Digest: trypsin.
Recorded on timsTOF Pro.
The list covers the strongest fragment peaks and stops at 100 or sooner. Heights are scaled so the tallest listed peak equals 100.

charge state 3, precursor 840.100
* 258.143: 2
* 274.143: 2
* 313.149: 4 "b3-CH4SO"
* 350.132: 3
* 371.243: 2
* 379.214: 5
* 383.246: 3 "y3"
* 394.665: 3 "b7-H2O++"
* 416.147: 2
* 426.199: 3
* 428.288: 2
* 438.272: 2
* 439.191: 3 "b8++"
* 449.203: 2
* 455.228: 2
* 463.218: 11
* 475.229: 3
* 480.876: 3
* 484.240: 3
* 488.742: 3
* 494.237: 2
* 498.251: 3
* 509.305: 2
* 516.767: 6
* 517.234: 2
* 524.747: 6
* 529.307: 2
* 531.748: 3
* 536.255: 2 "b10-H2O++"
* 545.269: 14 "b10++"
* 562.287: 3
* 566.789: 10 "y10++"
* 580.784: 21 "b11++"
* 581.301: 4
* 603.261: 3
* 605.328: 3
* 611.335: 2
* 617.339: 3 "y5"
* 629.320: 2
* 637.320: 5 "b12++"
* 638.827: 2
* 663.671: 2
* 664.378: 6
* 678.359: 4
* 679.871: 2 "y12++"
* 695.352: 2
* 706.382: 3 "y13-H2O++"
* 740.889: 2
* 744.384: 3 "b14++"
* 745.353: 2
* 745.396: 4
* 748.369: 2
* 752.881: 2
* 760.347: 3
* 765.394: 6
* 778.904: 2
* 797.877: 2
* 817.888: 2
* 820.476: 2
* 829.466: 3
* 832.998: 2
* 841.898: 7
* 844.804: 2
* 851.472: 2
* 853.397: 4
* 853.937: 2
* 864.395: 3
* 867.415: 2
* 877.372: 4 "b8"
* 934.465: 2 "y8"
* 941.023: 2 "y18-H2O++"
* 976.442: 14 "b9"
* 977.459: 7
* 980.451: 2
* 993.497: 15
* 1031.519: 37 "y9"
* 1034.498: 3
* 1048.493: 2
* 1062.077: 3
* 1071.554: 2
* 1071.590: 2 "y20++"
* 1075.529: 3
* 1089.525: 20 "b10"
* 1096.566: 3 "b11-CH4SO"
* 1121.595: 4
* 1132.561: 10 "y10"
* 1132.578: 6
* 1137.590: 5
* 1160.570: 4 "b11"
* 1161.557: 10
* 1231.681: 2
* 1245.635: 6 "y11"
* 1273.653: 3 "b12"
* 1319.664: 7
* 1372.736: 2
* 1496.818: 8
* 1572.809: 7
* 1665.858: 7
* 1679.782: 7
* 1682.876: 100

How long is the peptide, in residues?
23 residues in total.

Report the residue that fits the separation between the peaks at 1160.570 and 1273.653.
The spacing of 113.083 matches leucine or isoleucine (L/I), whose residue mass is 113.084.

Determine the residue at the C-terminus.
Lysine, symbol K.

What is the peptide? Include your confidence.
M[Oxidation]TQDKADAVLALITPTTDYAHVK (confidence 99%)